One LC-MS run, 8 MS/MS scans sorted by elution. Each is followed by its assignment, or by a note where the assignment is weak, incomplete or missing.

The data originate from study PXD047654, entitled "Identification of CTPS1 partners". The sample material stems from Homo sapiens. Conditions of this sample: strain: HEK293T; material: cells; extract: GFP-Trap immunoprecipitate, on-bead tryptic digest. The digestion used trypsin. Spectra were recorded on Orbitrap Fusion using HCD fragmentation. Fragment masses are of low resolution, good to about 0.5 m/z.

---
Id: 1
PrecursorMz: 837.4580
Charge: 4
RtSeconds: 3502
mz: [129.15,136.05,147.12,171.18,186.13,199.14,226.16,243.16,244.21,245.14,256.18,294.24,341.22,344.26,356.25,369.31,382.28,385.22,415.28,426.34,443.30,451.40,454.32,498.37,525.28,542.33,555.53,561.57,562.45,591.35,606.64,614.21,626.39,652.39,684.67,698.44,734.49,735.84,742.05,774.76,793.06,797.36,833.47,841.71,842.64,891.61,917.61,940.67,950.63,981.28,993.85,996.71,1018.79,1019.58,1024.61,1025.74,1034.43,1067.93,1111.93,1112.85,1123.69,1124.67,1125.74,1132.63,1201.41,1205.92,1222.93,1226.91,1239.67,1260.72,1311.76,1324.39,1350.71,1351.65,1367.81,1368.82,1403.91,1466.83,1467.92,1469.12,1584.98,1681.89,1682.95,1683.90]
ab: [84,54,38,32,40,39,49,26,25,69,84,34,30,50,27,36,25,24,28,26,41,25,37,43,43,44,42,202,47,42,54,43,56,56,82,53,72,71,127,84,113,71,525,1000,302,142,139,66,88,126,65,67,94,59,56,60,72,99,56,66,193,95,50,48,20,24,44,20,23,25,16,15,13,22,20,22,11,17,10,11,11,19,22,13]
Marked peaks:
129.15 → y1-H2O
147.12 → y1
186.13 → y2-H2O
256.18 → b3
369.31 → b4
382.28 → y8++
415.28 → y4-H2O
498.37 → b5
561.57 → y18+++
591.35 → y6
652.39 → b7-H2O
684.67 → b13++
742.05 → y23+++
774.76 → y24+++ or b15-H2O++
793.06 → y17++
841.71 → y18++
940.67 → y20++
950.63 → y29+++
981.28 → y21-H2O++
1024.61 → b10
1123.69 → b11
1124.67 → b11 isotope
1132.63 → y12
1260.72 → y13
1367.81 → b13
1466.83 → b14
1467.92 → b14 isotope
1584.98 → y17
1681.89 → y18
1682.95 → y18 isotope
Best hit: AAILETAPKEVPM[Oxidation]VVVPPVGAKGNTPATGTTQGK via the M+1 peak (0.90)
Order not shown by the fragments: A1-I3, T6-E10, P12-M13, P18-A21, G23-P26, A27-T28, G29-G33

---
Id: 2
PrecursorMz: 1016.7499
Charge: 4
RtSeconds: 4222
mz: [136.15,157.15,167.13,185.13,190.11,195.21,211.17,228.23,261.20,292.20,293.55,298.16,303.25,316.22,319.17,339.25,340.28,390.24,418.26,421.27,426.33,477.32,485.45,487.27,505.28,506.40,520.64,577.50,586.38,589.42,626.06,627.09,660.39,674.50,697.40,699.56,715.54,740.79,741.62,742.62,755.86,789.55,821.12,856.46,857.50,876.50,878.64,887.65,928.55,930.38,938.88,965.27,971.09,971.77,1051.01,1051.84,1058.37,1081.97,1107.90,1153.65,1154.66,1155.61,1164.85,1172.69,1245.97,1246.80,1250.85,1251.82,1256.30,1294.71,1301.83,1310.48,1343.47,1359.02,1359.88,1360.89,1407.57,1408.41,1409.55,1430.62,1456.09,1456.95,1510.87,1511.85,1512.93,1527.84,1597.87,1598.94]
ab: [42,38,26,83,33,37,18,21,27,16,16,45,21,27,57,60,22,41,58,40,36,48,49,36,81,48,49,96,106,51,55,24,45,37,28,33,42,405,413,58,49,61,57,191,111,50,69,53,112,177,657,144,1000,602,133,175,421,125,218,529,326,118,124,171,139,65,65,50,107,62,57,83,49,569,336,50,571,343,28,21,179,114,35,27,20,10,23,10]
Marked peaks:
136.15 → Y immonium
157.15 → a2
167.13 → b2-H2O
185.13 → b2
298.16 → b3
303.25 → y2
577.50 → b11++
586.38 → y5
589.42 → b6
626.06 → b12++
660.39 → b7
674.50 → b13++
697.40 → y6-H2O
715.54 → y6
789.55 → b8
876.50 → b9
938.88 → y23+++
965.27 → y24-H2O+++
971.77 → y8
1051.84 → y17++
1107.90 → y18++
1153.65 → b11
1164.85 → y19++
1245.97 → y20++
1256.30 → y32+++
1310.48 → y21++
1359.02 → y22++
1407.57 → y23++
1456.09 → y24++
Best hit: LALPGHAESYNPPPEYLLSEEER[Deamidated]LAWEQQEPGERK (0.20); LALPGHAESYNPPPEYLLSEEERLAWEQQEPGERK via the M+1 peak (0.15); LALPGHAESYNPPPEYLLSEEERLAWEQQ[Deamidated]EPGERK (0.10); LALPGHAESYNPPPEYLLSEEERLAWEQ[Deamidated]QEPGERK (0.10)

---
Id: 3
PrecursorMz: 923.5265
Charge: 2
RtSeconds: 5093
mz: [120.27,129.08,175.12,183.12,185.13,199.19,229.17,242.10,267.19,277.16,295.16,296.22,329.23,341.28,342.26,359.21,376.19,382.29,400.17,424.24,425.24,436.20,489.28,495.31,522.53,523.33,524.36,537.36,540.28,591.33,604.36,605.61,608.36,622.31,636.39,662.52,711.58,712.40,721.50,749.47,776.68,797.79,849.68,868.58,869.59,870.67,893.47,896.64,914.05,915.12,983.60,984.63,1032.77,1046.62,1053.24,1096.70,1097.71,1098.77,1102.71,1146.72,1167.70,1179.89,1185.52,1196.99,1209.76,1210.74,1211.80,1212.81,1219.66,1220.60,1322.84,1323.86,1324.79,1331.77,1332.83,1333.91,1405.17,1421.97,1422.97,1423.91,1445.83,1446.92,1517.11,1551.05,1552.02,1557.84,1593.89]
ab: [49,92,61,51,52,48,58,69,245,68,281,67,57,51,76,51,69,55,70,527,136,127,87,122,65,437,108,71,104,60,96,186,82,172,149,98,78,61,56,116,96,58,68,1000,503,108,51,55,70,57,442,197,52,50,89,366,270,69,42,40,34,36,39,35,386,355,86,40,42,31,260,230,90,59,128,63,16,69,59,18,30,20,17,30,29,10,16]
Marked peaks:
175.12 → y1
267.19 → a2
277.16 → b2-H2O
295.16 → b2
341.28 → y3-H2O
342.26 → y3-NH3
359.21 → y3
424.24 → b3
425.24 → b3 isotope
495.31 → a4
523.33 → b4
524.36 → b4 isotope
605.61 → y10++
608.36 → a5
636.39 → b5
711.58 → y12++
721.50 → a6
749.47 → b6
849.68 → y14++
868.58 → y7
869.59 → y7 isotope
914.05 → prec-H2O++
983.60 → y8
984.63 → y8 isotope
1046.62 → a9
1096.70 → y9
1097.71 → y9 isotope
1209.76 → y10
1210.74 → y10 isotope
1322.84 → y11
1323.86 → y11 isotope
1421.97 → y12
1422.97 → y12 isotope
1551.05 → y13
1552.02 → y13 isotope
1557.84 → b13
Best hit: FFEVILIDPFHKAIR via the M+1 peak (0.99)
Order not shown by the fragments: P9-K12

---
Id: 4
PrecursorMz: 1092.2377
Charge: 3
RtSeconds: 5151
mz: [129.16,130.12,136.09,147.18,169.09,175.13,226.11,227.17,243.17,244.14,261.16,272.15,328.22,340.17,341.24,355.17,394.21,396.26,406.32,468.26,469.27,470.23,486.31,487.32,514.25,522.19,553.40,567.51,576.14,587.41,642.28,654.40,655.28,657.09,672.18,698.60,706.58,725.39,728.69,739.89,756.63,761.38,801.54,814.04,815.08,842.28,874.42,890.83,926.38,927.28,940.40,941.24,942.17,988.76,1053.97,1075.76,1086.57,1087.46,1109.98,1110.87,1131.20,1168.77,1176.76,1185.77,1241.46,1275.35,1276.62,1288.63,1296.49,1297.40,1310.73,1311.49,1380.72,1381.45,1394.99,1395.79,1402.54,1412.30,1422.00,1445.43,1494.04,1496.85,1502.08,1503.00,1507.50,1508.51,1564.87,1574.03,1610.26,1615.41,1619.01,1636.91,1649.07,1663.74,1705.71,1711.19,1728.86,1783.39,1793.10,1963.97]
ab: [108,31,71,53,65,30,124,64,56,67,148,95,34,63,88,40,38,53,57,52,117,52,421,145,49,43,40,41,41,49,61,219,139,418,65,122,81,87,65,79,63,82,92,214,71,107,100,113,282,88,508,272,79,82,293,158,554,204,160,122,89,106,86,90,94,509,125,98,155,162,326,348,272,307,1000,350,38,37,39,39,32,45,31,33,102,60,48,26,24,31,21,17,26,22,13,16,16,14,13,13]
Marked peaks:
129.16 → a1 or y1-H2O
147.18 → y1
243.17 → y2-H2O
261.16 → y2
272.15 → b2
468.26 → y4-H2O
469.27 → y4-NH3
486.31 → y4
487.32 → y4 isotope
514.25 → b4
654.40 → y6
657.09 → b10++
706.58 → b11++
725.39 → y7
842.28 → b14++
890.83 → b15++
940.40 → b16++
988.76 → b17++
1109.98 → b19++
1168.77 → y12
1297.40 → y13
Best hit: RDLEWVERLDVTLGPVPEIGGSEAPAPQNK via the M+2 peak (0.98)
Order not shown by the fragments: R1-D2, L3-E4, W5-D10, T12-G14, G20-E23, P25-A26, P27-Q28

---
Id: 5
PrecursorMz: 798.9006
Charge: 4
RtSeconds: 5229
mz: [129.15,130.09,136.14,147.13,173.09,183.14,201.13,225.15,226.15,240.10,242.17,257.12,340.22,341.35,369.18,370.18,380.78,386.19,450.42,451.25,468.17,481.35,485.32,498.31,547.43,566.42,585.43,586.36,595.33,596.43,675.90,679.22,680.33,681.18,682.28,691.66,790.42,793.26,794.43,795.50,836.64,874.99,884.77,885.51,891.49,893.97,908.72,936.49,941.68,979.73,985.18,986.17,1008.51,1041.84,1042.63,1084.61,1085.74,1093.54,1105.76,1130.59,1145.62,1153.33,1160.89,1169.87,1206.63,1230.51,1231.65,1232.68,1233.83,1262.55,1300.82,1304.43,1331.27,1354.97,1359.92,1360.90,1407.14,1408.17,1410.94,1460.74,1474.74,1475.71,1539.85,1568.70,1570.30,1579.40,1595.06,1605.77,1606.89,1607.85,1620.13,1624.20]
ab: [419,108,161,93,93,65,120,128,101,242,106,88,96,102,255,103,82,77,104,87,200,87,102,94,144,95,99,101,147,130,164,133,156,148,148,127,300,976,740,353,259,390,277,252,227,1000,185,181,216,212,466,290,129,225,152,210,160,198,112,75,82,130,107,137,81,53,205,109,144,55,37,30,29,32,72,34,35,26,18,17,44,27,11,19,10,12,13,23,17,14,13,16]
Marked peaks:
129.15 → y1-H2O
136.14 → Y immonium
147.13 → y1
201.13 → y2-NH3
240.10 → b2-NH3
257.12 → b2
340.22 → y6++
369.18 → b3-NH3
386.19 → b3
450.42 → y4
468.17 → b4-NH3
485.32 → b4
595.33 → b5-H2O
679.22 → y6
680.33 → y11++
884.77 → y14++
936.49 → y23+++
941.68 → y15++
985.18 → y16++
1041.84 → y17++
1084.61 → y9
1085.74 → y9 isotope
1093.54 → b9-NH3
1105.76 → y18++
1169.87 → y19++
1206.63 → b10-NH3
1231.65 → y10
1232.68 → y10 isotope
1233.83 → y20++
1474.74 → y12
1475.71 → y12 isotope
1605.77 → y13
1606.89 → y13 isotope
Best hit: QQEVQLKQQLSLYMDKFEEFQTTMAK via the M+1 peak (0.98)
Order not shown by the fragments: Q5-L6, E18-F20, Q21-T22, T23-A25

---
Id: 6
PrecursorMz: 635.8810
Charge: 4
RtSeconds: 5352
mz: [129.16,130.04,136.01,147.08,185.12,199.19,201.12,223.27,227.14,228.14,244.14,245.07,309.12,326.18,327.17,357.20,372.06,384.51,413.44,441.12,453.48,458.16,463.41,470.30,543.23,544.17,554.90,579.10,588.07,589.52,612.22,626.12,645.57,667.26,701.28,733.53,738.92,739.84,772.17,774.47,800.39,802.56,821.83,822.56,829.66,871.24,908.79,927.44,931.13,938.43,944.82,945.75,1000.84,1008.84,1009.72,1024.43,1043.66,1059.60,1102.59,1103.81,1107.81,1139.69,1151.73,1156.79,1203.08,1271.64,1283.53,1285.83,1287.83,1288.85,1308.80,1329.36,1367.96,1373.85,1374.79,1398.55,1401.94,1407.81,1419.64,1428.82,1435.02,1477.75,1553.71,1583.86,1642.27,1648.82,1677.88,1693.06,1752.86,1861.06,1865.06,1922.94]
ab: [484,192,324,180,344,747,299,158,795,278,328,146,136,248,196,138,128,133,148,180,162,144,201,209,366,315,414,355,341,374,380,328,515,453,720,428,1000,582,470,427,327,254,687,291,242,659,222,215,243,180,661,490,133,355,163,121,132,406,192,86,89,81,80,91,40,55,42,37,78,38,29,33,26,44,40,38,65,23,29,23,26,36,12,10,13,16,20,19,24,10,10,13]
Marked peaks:
129.16 → y1-H2O
147.08 → y1
199.19 → a2
227.14 → b2
326.18 → b3
458.16 → y4-NH3
701.28 → y13++
738.92 → y21+++
772.17 → y22+++
821.83 → y16++
871.24 → y17++
938.43 → b9-NH3
944.82 → y18++
1008.84 → y19++
1059.60 → y20++
1102.59 → y10
1107.81 → y21++
1139.69 → b11
1287.83 → y12
1288.85 → y12 isotope
Best hit: LLVPTQFVGAIIGKEGATIRNITK via the M+1 peak (0.90)
Order not shown by the fragments: G9-I11, G13-K14, E15-T23

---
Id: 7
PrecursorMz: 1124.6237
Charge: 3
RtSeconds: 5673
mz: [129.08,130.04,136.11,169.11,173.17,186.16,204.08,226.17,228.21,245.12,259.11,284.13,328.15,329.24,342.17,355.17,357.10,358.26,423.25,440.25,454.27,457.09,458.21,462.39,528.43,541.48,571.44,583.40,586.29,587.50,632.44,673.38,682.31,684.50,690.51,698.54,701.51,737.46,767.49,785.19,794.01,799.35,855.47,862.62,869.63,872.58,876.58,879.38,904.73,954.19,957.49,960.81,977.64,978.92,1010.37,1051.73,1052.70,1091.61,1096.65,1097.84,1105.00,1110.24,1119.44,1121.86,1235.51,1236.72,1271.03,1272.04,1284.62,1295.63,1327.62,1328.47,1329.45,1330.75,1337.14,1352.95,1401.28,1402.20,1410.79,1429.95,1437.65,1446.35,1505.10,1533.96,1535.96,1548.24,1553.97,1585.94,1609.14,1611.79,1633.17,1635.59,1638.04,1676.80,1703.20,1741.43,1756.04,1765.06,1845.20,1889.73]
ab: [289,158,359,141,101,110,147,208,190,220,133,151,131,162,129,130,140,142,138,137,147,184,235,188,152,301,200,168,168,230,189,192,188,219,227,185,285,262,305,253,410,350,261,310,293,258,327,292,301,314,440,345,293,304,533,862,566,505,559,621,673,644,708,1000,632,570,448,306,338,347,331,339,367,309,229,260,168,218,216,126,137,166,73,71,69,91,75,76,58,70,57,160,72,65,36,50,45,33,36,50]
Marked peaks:
129.08 → y1-H2O
173.17 → a2
186.16 → y2-H2O
204.08 → y2
329.24 → b3
342.17 → y3-H2O
440.25 → b4-H2O or y4-NH3
457.09 → y4
458.21 → b4
528.43 → y5
571.44 → b5
690.51 → y13++ or a6
855.47 → y8
1010.37 → y19++
1051.73 → y10
1052.70 → y10 isotope
1110.24 → y21++
1235.51 → y23++
1271.03 → y24++
1327.62 → y25++
1352.95 → b12
1585.94 → y29++
Best hit: SLQELFLAHILSPWGAEVKAEPVEVVAPRGK via the M+1 peak (0.99)
Order not shown by the fragments: S1-L2, H9-I10, L11-S12, P13-E21, P22-V23, E24-V26, P28-R29, G30-K31

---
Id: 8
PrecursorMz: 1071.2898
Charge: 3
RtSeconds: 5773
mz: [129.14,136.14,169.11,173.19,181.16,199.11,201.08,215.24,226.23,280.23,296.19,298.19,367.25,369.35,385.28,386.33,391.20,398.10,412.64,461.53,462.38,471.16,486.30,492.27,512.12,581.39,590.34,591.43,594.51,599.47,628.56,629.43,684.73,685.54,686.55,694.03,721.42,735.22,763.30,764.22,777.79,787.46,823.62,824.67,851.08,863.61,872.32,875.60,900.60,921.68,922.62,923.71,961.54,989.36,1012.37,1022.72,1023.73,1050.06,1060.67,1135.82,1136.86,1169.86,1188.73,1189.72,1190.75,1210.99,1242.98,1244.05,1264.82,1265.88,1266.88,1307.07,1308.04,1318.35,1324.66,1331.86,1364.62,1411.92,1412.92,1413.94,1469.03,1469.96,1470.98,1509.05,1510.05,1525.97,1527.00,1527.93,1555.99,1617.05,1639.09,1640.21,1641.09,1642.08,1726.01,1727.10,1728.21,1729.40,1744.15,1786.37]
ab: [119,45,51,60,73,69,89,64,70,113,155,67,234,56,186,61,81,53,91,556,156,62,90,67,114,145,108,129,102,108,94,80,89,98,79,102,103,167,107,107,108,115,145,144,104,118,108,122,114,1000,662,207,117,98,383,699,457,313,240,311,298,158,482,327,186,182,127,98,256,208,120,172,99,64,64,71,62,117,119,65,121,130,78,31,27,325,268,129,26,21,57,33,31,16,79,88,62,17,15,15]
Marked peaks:
129.14 → y1-H2O
173.19 → a2
201.08 → b2
296.19 → b3-H2O
367.25 → b4-H2O
385.28 → b4
386.33 → b4 isotope
461.53 → y8++
486.30 → b5
512.12 → y9++
581.39 → b6-H2O
599.47 → b6
628.56 → y5
694.03 → b13++
735.22 → y13++
824.67 → y7
872.32 → b17++
900.60 → b18++
921.68 → y8
922.62 → y8 isotope
961.54 → b9
1012.37 → y19++
1022.72 → y9
1023.73 → y9 isotope
1060.67 → b10
1135.82 → y10
1188.73 → b11
1189.72 → b11 isotope
1242.98 → y23++ or b24++
1264.82 → y11
1265.88 → y11 isotope
1307.07 → y24++
1411.92 → y12
1412.92 → y12 isotope
1469.03 → y13
1469.96 → y13 isotope
1525.97 → y14
1527.00 → y14 isotope
1639.09 → y15
1640.21 → y15 isotope
Best hit: VTLATLKM[Oxidation]SVQPTVSLGGFEITPPVVLRLK via the M+1 peak (0.95)
Order not shown by the fragments: V1-T2, L3-A4, K7-S9, P12-T13, V14-S15, P24-V25, V26-K30